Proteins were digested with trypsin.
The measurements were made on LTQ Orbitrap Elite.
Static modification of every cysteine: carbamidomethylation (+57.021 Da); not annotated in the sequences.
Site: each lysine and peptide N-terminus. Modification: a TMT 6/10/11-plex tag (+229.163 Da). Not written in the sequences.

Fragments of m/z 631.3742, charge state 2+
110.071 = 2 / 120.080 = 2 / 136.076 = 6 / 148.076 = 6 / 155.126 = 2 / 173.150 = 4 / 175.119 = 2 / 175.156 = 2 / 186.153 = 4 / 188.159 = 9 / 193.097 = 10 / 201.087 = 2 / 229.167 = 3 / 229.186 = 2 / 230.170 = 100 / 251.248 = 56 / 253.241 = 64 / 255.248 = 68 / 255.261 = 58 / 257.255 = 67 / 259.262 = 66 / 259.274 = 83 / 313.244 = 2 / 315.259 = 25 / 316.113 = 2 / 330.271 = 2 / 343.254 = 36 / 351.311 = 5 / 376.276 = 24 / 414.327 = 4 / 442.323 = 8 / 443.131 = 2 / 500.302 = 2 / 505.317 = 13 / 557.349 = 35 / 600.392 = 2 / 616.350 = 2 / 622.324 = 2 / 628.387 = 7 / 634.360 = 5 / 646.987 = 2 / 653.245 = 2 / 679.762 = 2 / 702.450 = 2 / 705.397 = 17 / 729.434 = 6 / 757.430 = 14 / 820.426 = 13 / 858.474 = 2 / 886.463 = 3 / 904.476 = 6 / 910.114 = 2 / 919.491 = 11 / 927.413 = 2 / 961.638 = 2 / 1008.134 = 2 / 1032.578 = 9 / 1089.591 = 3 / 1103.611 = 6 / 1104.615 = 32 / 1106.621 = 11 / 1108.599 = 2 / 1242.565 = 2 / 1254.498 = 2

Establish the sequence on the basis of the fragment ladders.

Neutral precursor mass: 1260.734 Da, from m/z 631.3742 at charge 2+.

The y ladder begins at 19.018 (water plus a proton) and is read from the C-terminus:
y1 376.276: +357.258 = K(+229.16)
y2 505.317: +129.041 = E
y3 634.360: +129.043 = E
y4 705.397: +71.037 = A
y5 820.426: +115.029 = D
y6 919.491: +99.065 = V
Going from the last y ion to the whole peptide (MH+): 342.25 = L/I with the terminal +229.16

b series from the N-terminal end, starting value H+ (1.007):
b1 343.254: +342.247 = L/I with the terminal +229.16
b2 442.323: +99.069 = V
b3 557.349: +115.026 = D
b4 628.387: +71.038 = A
b5 757.430: +129.043 = E
From the last b ion to the whole peptide (MH+ - H2O): 486.30 = a gap (could be E + K(+229.16), in either order)

With a calculated mass of 1260.733 Da, LVDAEEK is the matched peptide. Note that the steps do not separate L from I.

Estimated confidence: almost certain
Ions assigned:
ion	m/z
tag ion	230.170
b1	343.254
b3	557.349
a1	315.259
y1	376.276
y4	705.397
b5	757.430
y2	505.317
y5	820.426
y6	919.491
b2	442.323
b4	628.387
a5	729.434
y3	634.360
a2	414.327
a4	600.392
internal-DAE	316.113
y3-H2O	616.350